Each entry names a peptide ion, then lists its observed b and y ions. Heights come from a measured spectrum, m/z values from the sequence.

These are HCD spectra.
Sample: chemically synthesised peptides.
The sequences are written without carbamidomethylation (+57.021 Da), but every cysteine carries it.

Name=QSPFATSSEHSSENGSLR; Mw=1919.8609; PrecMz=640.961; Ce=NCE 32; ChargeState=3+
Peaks
175.119 / 27 (y1)
216.098 / 46 (b2)
288.203 / 4 (y2)
375.235 / 2 (y3)
432.257 / 3 (y4)
493.736 / 25 (y9²⁺)
546.299 / 23 (y5)
558.257 / 10 (y10²⁺)
601.773 / 33 (y11²⁺)
623.770 / 1 (b12²⁺)
645.289 / 21 (y12²⁺)
675.342 / 12 (y6)
695.813 / 95 (y13²⁺)
731.332 / 88 (y14²⁺)
762.374 / 29 (y7)
804.866 / 50 (y15²⁺)
849.406 / 33 (y8)
853.392 / 100 (y16²⁺)
896.908 / 13 (y17²⁺)
986.465 / 36 (y9)
1115.508 / 4 (y10)
1289.572 / 4 (y12)
1461.656 / 3 (y14)
$$$$

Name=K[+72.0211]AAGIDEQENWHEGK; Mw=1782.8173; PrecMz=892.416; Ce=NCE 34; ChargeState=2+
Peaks
147.113 / 9 (y1)
204.134 / 27 (y2)
272.160 / 72 (b2)
333.177 / 29 (y3)
343.198 / 100 (b3)
400.219 / 30 (b4)
470.236 / 62 (y4)
628.330 / 8 (b6)
636.268 / 4 (y10²⁺)
656.315 / 28 (y5)
756.839 / 9 (y13²⁺)
770.358 / 34 (y6)
899.401 / 21 (y7)
1027.459 / 13 (y8)
1156.502 / 33 (y9)
1271.529 / 73 (y10)
1384.613 / 19 (y11)
1441.634 / 39 (y12)
1451.655 / 7 (b12)
1512.671 / 44 (y13)
1583.708 / 15 (y14)
$$$$

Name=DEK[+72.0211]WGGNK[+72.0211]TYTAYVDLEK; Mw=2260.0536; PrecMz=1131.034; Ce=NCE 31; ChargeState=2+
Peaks
147.113 / 10 (y1)
245.077 / 5 (b2)
276.155 / 13 (y2)
389.239 / 13 (y3)
445.193 / 100 (b3)
504.266 / 37 (y4)
603.335 / 37 (y5)
631.272 / 18 (b4)
662.296 / 4 (b10²⁺)
688.294 / 10 (b5)
745.315 / 1 (b6)
758.880 / 2 (y12²⁺)
766.398 / 36 (y6)
815.902 / 1 (y14²⁺)
837.435 / 26 (y7)
879.404 / 1 (b14²⁺)
908.941 / 15 (y15²⁺)
938.483 / 12 (y8)
1059.474 / 11 (b8)
1101.546 / 23 (y9)
1202.594 / 24 (y10)
1323.585 / 1 (b10)
1402.710 / 10 (y11)
1424.633 / 1 (b11)
1495.670 / 2 (b12)
1516.753 / 1 (y12)
1573.774 / 13 (y13)
1630.796 / 33 (y14)
1816.875 / 7 (y15)
$$$$

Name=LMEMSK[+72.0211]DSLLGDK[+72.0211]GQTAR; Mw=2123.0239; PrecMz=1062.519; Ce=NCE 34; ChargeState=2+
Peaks
175.119 / 19 (y1)
245.132 / 24 (b2)
246.156 / 6 (y2)
347.204 / 10 (y3)
374.174 / 29 (b3)
475.262 / 5 (y4)
505.215 / 2 (b4)
532.284 / 22 (y5)
732.400 / 57 (y6)
847.427 / 14 (y7)
904.448 / 100 (y8)
907.390 / 4 (b7)
994.422 / 3 (b8)
1017.532 / 61 (y9)
1130.616 / 23 (y10)
1217.648 / 41 (y11)
1220.590 / 3 (b10)
1332.675 / 50 (y12)
1532.792 / 17 (y13)
1619.823 / 26 (y14)
1750.864 / 7 (y15)
1879.907 / 4 (y16)
$$$$

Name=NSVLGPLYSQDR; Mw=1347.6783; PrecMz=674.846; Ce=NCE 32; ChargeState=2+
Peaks
175.119 / 44 (y1)
202.082 / 40 (b2)
290.146 / 3 (y2)
301.151 / 81 (b3)
391.196 / 2 (y6²⁺)
414.235 / 10 (b4)
418.204 / 3 (y3)
439.722 / 13 (y7²⁺)
468.233 / 4 (y8²⁺)
471.256 / 7 (b5)
505.237 / 19 (y4)
568.309 / 1 (b6)
574.309 / 1 (y10²⁺)
668.300 / 16 (y5)
781.384 / 4 (y6)
878.437 / 54 (y7)
935.458 / 100 (y8)
1048.542 / 88 (y9)
1059.547 / 1 (b10)
1147.611 / 15 (y10)
1234.643 / 1 (y11)
$$$$

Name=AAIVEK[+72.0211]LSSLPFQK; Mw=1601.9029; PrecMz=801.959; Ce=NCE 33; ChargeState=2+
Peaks
143.081 / 4 (b2)
147.113 / 6 (y1)
256.166 / 34 (b3)
275.171 / 11 (y2)
355.234 / 8 (b4)
422.240 / 8 (y3)
484.277 / 4 (b5)
486.274 / 1 (b9²⁺)
519.293 / 100 (y4)
560.324 / 1 (y9²⁺)
632.377 / 10 (y5)
684.393 / 11 (b6)
719.409 / 12 (y6)
797.477 / 6 (b7)
806.441 / 38 (y7)
919.525 / 28 (y8)
1119.641 / 16 (y9)
1248.683 / 23 (y10)
1347.752 / 12 (y11)
$$$$

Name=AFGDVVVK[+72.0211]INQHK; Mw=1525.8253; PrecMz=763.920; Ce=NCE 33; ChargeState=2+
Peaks
147.113 / 4 (y1)
219.113 / 35 (b2)
276.134 / 12 (b3)
284.172 / 19 (y2)
391.161 / 49 (b4)
412.230 / 6 (y3)
420.240 / 2 (y6²⁺)
469.775 / 6 (y7²⁺)
490.230 / 30 (b5)
519.309 / 6 (y8²⁺)
526.273 / 39 (y4)
568.843 / 4 (y9²⁺)
589.298 / 12 (b6)
622.338 / 5 (b11²⁺)
626.356 / 2 (y10²⁺)
639.357 / 37 (y5)
654.867 / 6 (y11²⁺)
688.366 / 3 (b7)
728.401 / 3 (y12²⁺)
839.473 / 72 (y6)
888.483 / 3 (b8)
938.542 / 100 (y7)
1001.567 / 1 (b9)
1037.610 / 86 (y8)
1136.679 / 21 (y9)
1251.706 / 7 (y10)
1308.727 / 30 (y11)
$$$$

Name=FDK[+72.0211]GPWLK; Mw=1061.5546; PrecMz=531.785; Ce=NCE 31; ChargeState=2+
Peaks
147.113 / 100 (y1)
260.197 / 60 (y2)
263.103 / 29 (b2)
272.168 / 29 (y4²⁺)
309.150 / 2 (b5²⁺)
400.737 / 17 (y6²⁺)
446.276 / 11 (y3)
458.250 / 11 (y7²⁺)
463.219 / 24 (b3)
520.240 / 9 (b4)
543.329 / 29 (y4)
600.350 / 83 (y5)
617.293 / 9 (b5)
800.466 / 59 (y6)
803.372 / 6 (b6)
915.493 / 73 (y7)
$$$$

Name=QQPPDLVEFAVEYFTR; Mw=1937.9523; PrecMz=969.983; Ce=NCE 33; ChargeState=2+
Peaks
175.119 / 11 (y1)
257.124 / 15 (b2)
276.167 / 3 (y2)
354.177 / 5 (b3)
451.230 / 1 (b4)
586.298 / 14 (y4)
679.341 / 1 (b6)
715.341 / 12 (y5)
793.398 / 4 (y13²⁺)
814.409 / 12 (y6)
841.925 / 100 (y14²⁺)
885.446 / 20 (y7)
1032.515 / 32 (y8)
1161.557 / 54 (y9)
1260.626 / 29 (y10)
1373.710 / 21 (y11)
1488.737 / 12 (y12)
1585.790 / 25 (y13)
1682.842 / 37 (y14)
$$$$

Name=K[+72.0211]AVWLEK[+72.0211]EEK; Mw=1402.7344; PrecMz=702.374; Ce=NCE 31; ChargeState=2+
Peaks
147.113 / 57 (y1)
272.160 / 100 (b2)
276.155 / 26 (y2)
371.229 / 67 (b3)
400.221 / 14 (b6²⁺)
405.198 / 14 (y3)
517.264 / 6 (y7²⁺)
557.308 / 26 (b4)
605.314 / 37 (y4)
629.322 / 13 (b9²⁺)
670.392 / 11 (b5)
734.357 / 19 (y5)
799.435 / 3 (b6)
847.441 / 43 (y6)
1033.520 / 49 (y7)
1132.589 / 38 (y8)
1203.626 / 15 (y9)
$$$$

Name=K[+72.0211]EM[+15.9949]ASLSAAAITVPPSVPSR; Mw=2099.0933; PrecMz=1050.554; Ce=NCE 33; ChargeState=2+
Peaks
175.119 / 18 (y1)
330.166 / 6 (b2)
359.204 / 10 (y3)
477.201 / 9 (b3)
635.271 / 4 (b5)
739.410 / 100 (y7)
838.478 / 7 (y8)
939.526 / 13 (y9)
977.461 / 4 (b9)
1052.610 / 13 (y10)
1123.647 / 10 (y11)
1194.684 / 9 (y12)
1265.721 / 11 (y13)
1352.753 / 17 (y14)
1465.837 / 6 (y15)
1552.869 / 4 (y16)
1623.906 / 4 (y17)
$$$$